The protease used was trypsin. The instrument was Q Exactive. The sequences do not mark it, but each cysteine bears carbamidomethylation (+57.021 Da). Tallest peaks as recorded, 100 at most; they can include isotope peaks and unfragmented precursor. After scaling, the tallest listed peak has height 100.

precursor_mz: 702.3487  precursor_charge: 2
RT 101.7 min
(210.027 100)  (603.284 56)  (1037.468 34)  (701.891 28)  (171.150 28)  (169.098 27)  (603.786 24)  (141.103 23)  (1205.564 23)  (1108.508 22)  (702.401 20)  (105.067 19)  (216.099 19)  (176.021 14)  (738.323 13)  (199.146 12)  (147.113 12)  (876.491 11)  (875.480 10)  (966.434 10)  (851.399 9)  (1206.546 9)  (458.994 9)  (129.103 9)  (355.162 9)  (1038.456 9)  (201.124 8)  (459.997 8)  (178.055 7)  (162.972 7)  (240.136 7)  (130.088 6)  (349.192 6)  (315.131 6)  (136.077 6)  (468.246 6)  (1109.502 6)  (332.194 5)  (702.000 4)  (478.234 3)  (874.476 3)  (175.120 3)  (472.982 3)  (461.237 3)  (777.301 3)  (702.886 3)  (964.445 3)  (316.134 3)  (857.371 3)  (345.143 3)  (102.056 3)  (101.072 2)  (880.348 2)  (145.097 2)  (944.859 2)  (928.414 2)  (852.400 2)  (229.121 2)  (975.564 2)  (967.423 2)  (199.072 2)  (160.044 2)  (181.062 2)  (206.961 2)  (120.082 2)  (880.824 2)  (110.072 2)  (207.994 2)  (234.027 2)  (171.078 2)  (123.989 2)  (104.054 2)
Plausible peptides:
1. VVPAADLMEEAMK - very strong
PTMs: none | Chemical formula: C60H102N14O20S2 | Theoretical neutral mass: 1402.6836 Da | Explained intensity: 42% | Bonds covered: 9 of 12 | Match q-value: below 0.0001 | Order not fixed by the main ion series: M8-E9, A11-M12
Matched peaks: {"147.113": "y1", "349.192": "y3", "478.234": "y4", "738.323": "y6", "851.399": "y7", "966.434": "y8", "1037.468": "y9", "1108.508": "y10", "1205.564": "y11", "603.284": "y11++", "199.146": "b2", "129.103": "y1-H2O", "130.088": "y1-NH3", "171.150": "a2", "240.136": "int PAA", "355.162": "int PAAD", "468.246": "int PAADL", "102.056": "immonium E", "104.054": "immonium M", "603.786": "y11++ isotope", "852.400": "y7 isotope", "1109.502": "y10 isotope"}